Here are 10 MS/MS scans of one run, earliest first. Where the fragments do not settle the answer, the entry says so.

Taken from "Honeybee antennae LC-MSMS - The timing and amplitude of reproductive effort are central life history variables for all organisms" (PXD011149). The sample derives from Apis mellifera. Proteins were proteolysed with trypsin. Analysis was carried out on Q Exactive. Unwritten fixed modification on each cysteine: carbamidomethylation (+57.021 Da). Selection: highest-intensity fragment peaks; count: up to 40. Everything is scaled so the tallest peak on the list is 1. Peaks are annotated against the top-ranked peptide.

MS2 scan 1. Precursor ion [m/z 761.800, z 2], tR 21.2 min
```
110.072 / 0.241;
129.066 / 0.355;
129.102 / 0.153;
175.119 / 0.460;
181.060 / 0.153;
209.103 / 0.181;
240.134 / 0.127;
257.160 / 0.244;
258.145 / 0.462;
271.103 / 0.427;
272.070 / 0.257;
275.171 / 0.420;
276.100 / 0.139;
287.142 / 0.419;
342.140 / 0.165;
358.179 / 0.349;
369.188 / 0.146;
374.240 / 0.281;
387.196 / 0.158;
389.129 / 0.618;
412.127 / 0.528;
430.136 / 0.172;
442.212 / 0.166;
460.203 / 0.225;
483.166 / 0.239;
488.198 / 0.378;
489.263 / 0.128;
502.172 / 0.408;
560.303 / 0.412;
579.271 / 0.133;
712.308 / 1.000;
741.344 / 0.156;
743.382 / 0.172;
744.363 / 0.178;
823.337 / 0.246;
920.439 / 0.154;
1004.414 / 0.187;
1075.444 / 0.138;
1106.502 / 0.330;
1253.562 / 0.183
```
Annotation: y2 +HD 271.103; y3 +A 342.140; y4 +C 502.172; y6 +PI 712.308; y8 +YE 1004.414; y9 +A 1075.444; y7-18 823.337; b2-18 272.070; b4-18 430.136; int PICA 442.212; int PICAH 579.271; H immonium 110.072
Putative IDs:
1) ECGTAYEPICAHD | very strong
Formula: C62H91N17O24S2 | Neutral mass: 1521.585 Da | Cleavage: one end was not made by the enzyme

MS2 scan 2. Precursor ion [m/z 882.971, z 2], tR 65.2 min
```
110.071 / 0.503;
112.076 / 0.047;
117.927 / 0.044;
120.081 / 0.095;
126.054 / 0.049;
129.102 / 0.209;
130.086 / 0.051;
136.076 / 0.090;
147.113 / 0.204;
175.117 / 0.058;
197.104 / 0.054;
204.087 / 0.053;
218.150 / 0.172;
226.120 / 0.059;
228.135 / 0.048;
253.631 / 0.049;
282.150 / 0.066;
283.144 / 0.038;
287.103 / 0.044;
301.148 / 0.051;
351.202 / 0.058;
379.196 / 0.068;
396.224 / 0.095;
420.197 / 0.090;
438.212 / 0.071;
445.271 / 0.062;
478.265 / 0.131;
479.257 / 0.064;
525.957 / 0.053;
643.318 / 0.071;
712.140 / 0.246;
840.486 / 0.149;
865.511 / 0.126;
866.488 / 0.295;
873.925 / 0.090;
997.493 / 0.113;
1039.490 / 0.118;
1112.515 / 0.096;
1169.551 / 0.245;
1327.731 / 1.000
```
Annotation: y1 +K 147.113; y2 +A 218.150; y4 +NI 445.271; y9 840.486; y14 1327.731; b3 +[Carbamyl]-GIS 301.148; b4 +H 438.212; b11 1039.490; y1-18 129.102; y1-17 130.086; b3-18 283.144; b4-18 420.197; int NI 228.135; int PLAN 396.224; H immonium 110.071; F immonium 120.081
Putative IDs:
1) [Carbamyl]-GISHPGFSVGGPLANIAK | very weak
Neutral mass: 1763.927 Da

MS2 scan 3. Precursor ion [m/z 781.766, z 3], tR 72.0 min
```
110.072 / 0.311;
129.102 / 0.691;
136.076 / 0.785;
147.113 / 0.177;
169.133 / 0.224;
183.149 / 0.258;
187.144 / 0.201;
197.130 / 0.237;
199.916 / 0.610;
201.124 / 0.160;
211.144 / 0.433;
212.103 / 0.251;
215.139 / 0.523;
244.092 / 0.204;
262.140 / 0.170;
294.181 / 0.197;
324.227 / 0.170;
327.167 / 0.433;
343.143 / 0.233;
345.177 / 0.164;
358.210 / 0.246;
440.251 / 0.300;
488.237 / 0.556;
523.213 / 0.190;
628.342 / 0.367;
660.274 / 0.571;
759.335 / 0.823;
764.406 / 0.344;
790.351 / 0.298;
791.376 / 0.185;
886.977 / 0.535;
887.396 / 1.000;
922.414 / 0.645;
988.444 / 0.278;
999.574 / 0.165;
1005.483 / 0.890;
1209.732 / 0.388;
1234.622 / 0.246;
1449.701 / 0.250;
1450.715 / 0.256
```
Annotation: y1 +K 147.113; y2 +D 262.140; y4 +PE 488.237; y9 1005.483; y11 +TK 1234.622; y13 +SQ 1449.701; y16^2+ +PLI 886.977; b4 345.177; y1-18 129.102; b4-18 327.167; b5-18 440.251; int IIP 324.227; int QTK 358.210; y13 iso1 1450.715
Putative IDs:
1) SGVTIIPLISQTKPSVSFPEDK | strong
Formula: C106H175N25O34 | Neutral mass: 2342.276 Da | Cleavage: one end was not made by the enzyme

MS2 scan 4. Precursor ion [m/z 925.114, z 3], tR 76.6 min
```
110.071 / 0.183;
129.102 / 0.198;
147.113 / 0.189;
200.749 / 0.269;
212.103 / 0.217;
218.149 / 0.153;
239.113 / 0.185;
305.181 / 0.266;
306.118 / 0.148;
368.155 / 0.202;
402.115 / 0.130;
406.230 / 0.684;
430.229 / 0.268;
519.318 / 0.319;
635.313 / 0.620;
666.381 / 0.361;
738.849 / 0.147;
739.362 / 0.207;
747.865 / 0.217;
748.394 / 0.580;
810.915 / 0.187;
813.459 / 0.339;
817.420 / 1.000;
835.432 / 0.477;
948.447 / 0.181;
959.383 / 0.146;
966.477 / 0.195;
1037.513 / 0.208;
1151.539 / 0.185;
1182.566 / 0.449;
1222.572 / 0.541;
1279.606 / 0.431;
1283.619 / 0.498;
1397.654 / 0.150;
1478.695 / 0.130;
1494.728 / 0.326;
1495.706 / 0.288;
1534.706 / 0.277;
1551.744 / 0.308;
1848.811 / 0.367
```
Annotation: y1 +K 147.113; y2 +A 218.149; y3 +S 305.181; y4 +T 406.230; y5 +I 519.318; y6 +F 666.381; y7 +F 813.459; y11 1182.566; y12 +T 1283.619; y13 +N 1397.654; y14 +P 1494.728; y14^2+ 747.865; y15 +G 1551.744; b2 +HT 239.113; b3 +E 368.155; b6 +PGI 635.313; b7 +L 748.394; b8 +S 835.432; b9 +M 966.477; b10 +A 1037.513; b11 +N 1151.539; b12 +A 1222.572; b13 +G 1279.606; y1-18 129.102; y14-18^2+ 738.849; y14-17^2+ 739.362; y15-17 1534.706; b8-18 817.420; b9-18 948.447; int PN 212.103; H immonium 110.071
Putative IDs:
1) HTEPGILSMANAGPNTNGSQ[Ammonia-loss]FFITSAK | weak
2) HTEPGILSMANAGPNTN[Ammonia-loss]GSQFFITSAK | very weak
Neutral mass: 2772.320 Da

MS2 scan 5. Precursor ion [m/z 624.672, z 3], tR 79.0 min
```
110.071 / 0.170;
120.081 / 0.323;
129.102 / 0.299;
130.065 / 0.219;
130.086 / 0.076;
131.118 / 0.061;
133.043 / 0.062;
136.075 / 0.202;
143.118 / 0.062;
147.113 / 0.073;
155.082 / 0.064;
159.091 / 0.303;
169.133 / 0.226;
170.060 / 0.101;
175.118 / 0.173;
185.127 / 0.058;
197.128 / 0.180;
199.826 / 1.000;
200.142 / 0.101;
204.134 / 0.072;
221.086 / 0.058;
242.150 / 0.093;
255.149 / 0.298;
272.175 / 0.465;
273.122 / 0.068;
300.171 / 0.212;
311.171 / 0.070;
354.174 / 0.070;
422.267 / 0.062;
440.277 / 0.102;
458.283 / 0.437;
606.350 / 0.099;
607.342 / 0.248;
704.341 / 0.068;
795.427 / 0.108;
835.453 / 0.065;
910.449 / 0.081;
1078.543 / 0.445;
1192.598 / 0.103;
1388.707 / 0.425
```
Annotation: nothing assigned
Putative IDs: unidentified
Neutral mass: 1870.994 Da

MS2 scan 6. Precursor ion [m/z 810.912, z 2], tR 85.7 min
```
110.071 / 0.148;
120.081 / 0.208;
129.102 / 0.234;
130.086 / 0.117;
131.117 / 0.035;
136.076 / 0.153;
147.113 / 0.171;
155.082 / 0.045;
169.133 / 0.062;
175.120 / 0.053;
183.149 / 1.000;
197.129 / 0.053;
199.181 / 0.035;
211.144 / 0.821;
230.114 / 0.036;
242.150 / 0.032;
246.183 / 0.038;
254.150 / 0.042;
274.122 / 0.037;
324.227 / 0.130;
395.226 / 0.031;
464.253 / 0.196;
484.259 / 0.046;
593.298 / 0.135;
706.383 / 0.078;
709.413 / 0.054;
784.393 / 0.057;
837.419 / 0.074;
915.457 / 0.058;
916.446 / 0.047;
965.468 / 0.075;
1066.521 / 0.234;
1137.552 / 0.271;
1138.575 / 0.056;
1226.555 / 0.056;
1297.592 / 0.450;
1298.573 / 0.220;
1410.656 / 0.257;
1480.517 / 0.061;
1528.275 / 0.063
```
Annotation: y1 +K 147.113; y2 +V 246.183; y4 +SM 464.253; y5 +E 593.298; y6 +L 706.383; y7 +M 837.419; y8 +Q 965.468; y9 +T 1066.521; y10 +A 1137.552; y11 +C 1297.592; y12 +I 1410.656; b2 +PI 211.144; b3 +I 324.227; b4 +C 484.259; b7 +ATQ 784.393; b8 +M 915.457; y1-18 129.102; y1-17 130.086; a2 183.149; int TQ 230.114; int IC 274.122
Putative IDs:
1) PIICATQMLESMVK | very strong
Formula: C69H121N17O21S3 | Neutral mass: 1619.809 Da

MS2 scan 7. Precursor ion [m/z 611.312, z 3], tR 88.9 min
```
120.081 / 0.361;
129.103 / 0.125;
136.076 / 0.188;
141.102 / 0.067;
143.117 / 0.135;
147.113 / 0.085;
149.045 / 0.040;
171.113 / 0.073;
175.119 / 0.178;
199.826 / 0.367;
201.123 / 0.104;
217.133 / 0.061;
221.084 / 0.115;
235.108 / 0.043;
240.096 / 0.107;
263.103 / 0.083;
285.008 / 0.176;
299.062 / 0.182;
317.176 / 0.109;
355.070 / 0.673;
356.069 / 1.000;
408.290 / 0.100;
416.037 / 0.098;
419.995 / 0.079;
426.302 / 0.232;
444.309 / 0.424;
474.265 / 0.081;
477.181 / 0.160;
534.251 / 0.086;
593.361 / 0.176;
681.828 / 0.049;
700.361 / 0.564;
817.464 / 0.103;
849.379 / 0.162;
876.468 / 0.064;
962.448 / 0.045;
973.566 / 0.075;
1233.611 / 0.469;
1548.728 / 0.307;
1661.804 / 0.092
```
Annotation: y1 +R 175.119; y4 +EGI 474.265; y6 +PE 700.361; y11 1233.611; y12^2+ +E 681.828; y13 +W 1548.728; y14 +L 1661.804; b2 +GL 171.113; a2 143.117; int PSVLD[Cation:Na] 534.251
Putative IDs:
1) GLLWEPSVLDPEEGIR and a sodium ion in place of a proton (+21.982 Da), position not fixed by the fragments | weak
Neutral mass: 1830.914 Da

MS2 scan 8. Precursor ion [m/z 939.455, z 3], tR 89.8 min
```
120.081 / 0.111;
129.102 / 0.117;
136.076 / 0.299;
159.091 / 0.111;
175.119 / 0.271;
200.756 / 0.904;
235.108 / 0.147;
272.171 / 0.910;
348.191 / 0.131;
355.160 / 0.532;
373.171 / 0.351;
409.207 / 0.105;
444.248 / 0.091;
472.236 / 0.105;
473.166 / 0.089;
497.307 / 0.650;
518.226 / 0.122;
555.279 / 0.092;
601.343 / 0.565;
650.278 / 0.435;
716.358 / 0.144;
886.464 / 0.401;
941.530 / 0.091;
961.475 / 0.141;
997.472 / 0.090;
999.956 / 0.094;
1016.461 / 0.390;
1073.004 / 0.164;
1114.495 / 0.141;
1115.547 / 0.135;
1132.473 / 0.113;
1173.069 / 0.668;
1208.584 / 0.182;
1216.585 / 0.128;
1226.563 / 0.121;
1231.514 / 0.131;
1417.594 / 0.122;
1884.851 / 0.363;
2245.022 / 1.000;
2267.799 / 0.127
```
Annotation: y1 +R 175.119; y5 601.343; y6 +D 716.358; y8 +GL 886.464; y17 1884.851; y18^2+ +F 1016.461; y19^2+ +L 1073.004; y21^2+ +VT 1173.069; b4 373.171; b5 +V 472.236; b4-18 355.160; F immonium 120.081
Putative IDs:
1) VDTGVVTLFGTEEETTTQGLDNLQAR, carrying a sodium ion in place of a proton (+21.982 Da) at an undetermined site | weak
Neutral mass: 2815.343 Da

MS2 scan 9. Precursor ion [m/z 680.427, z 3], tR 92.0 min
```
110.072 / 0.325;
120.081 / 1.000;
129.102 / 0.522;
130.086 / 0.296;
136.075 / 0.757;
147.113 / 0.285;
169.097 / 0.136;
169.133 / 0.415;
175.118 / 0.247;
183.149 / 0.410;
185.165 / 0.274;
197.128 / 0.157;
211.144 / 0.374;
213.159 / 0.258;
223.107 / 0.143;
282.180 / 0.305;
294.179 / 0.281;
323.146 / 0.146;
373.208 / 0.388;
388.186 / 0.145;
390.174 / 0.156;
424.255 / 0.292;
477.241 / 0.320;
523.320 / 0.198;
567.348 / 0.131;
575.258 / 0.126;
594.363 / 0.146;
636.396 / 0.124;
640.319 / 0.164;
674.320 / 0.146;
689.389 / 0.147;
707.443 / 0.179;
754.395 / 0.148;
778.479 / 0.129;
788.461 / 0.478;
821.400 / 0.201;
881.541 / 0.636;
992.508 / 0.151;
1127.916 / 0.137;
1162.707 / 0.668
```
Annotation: y1 +K 147.113; y9 881.541; y12 +PLA 1162.707; b2 +VI 213.159; b6 523.320; b7 +L 636.396; b8 +A 707.443; b9 +A 778.479; y1-18 129.102; y1-17 130.086; a2 185.165; int PAL 282.180; int PALAA 424.255; int PTIALA 567.348
Putative IDs:
1) VIAAPALAAVPLAPTIALAAPK | strong
Formula: C97H167N23O24 | Neutral mass: 2038.259 Da | Cleavage: one end was not made by the enzyme

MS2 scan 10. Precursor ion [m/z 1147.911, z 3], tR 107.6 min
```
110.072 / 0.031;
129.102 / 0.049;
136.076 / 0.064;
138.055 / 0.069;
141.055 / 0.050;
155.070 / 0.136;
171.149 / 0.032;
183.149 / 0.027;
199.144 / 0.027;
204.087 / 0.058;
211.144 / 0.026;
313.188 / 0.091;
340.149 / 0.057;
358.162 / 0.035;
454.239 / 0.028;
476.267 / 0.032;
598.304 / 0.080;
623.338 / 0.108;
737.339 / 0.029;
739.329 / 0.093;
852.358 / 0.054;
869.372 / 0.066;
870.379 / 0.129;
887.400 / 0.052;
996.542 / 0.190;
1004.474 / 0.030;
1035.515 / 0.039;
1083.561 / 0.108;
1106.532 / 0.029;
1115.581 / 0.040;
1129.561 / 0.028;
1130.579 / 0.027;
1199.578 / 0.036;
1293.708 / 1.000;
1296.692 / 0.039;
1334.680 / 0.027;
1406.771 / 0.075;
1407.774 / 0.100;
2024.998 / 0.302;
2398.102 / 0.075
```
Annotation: y5 598.304; y9 1115.581; y18 2024.998; b2 +VV 199.144; b3 +N 313.188; y18-17^2+ 1004.474; a2 171.149; H immonium 110.072; Y immonium 136.076
Putative IDs:
1) VVNYTTGPIVWGEPGTNGQHAFYQLLHQGTR picked at isotope +1 | weak
2) VVNYTTGPIVWGEPGTN[Deamidated]GQHAFYQLLHQGTR | very weak
Neutral mass: 3440.711 Da (M+1 peak)